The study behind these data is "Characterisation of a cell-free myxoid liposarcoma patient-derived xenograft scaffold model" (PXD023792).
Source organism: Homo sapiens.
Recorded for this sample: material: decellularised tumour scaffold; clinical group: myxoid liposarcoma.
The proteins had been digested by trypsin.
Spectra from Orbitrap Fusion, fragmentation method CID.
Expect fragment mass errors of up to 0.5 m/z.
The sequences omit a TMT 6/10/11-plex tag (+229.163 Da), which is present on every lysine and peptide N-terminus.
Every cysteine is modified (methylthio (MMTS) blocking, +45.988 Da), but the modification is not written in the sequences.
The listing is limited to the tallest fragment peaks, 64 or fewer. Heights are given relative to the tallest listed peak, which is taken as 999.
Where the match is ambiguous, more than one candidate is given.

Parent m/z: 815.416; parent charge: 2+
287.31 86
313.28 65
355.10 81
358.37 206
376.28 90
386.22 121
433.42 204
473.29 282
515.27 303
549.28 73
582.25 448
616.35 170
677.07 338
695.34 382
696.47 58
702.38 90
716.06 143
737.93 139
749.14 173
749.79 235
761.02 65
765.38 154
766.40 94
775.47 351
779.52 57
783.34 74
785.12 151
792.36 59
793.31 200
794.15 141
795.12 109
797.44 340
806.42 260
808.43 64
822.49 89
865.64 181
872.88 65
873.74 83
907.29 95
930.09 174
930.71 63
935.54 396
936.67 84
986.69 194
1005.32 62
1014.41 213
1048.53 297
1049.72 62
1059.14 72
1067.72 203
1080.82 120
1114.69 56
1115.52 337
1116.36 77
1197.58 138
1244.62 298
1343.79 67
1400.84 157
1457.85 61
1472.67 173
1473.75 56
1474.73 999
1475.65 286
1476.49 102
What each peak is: y3 at 582.25 | b7 at 935.54 | y4 at 695.34 | y8 at 1115.52 | b3 at 515.27 | y9 at 1244.62 | b8 at 1048.53 | prec-18(2+) at 806.42 | y7 at 1014.41 | a2 or y1-18 at 358.37 | y2 or y6(2+) at 433.42 | y6 at 865.64 | b4 at 616.35 | b5 at 765.38 | b9 at 1197.58 | b2 at 386.22 | b5 iso1 at 766.40 | y1 at 376.28 | b6 at 822.49 | b1 at 287.31 | b7 iso1 at 936.67 | y8 iso1 at 1116.36 | y8-18(2+) at 549.28 | y10 at 1343.79 | y5 at 808.43 | b8 iso1 at 1049.72 | y4 iso1 at 696.47
Ranked matches:
  GVETCGILCGK (prob. 99%)
Formula: C62[13C]8H122N14[15N]2O19S4 | Calculated monoisotopic mass: 1628.8164 Da | Backbone bonds with an ion: 10 of 10 | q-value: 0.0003 | From protein: STAM-binding protein (STAMBP, O95630) | Protein positions: 278-288 | Taxon: Homo sapiens